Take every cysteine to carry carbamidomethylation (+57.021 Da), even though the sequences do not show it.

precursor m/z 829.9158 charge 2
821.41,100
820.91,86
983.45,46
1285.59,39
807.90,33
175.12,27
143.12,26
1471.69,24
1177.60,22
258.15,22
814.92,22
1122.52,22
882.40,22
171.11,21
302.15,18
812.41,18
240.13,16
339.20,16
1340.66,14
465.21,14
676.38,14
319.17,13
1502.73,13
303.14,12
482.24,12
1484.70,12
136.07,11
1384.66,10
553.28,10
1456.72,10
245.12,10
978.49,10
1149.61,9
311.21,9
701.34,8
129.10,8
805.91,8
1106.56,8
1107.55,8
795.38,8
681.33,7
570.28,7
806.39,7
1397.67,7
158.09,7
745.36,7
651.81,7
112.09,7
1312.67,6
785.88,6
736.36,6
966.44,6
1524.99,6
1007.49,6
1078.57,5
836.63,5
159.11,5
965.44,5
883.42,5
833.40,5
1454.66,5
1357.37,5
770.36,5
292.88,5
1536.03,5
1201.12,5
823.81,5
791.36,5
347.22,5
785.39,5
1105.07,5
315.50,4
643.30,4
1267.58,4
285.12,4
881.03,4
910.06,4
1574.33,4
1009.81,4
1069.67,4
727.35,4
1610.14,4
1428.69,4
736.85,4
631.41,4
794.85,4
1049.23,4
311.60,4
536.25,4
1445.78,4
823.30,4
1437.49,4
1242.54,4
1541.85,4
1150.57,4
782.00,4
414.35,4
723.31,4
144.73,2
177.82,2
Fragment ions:
mz,ion
175.12,y1 +R
319.17,y3 +GS
482.24,y4 +Y
553.28,y5 +A
681.33,y6 +Q
795.38,y7 +N
882.40,y8 +S
983.45,y9 +T
570.28,y10++ +R
651.81,y11++ +Y
701.34,y12++ +V
171.11,b2 +AV
258.15,b3 +S
676.38,b6 +VYR
978.49,b9 +TSN
1106.56,b10 +Q
1177.60,b11 +A
1340.66,b12 +Y
1397.67,b13 +G
1484.70,b14 +S
158.09,y1-NH3
245.12,y2-NH3
302.15,y3-NH3
465.21,y4-NH3
536.25,y5-NH3
965.44,y9-H2O
966.44,y9-NH3
1122.52,y10-NH3
1285.59,y11-NH3
643.30,y11-NH3++
1384.66,y12-NH3
1471.69,y13-NH3
736.36,y13-NH3++
785.39,y14-H2O++
785.88,y14-NH3++
240.13,b3-H2O
339.20,b4-H2O
143.12,a2
1078.57,a10
1312.67,a12
1456.72,a14
820.91,p-H2O++
821.41,p-NH3++
112.09,imm(R-NH3)
136.07,imm(Y)
Hits:
1. AVSVYRTSNQAYGSR	0.99
Modifications: none; Chemical formula: C70H111N23O24; Calculated monoisotopic mass: 1657.8172 Da; Precursor mass error: -0.1 ppm; Bond coverage: 13 of 14; Measured neutral mass: 1657.817 Da; Residues the ladder does not order: A1-V2

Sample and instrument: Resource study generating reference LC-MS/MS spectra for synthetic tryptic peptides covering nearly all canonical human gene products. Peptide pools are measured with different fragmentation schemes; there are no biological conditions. The sample: run type: standard. Fragmentation = HCD. No biological sample was used; the peptides were synthesised.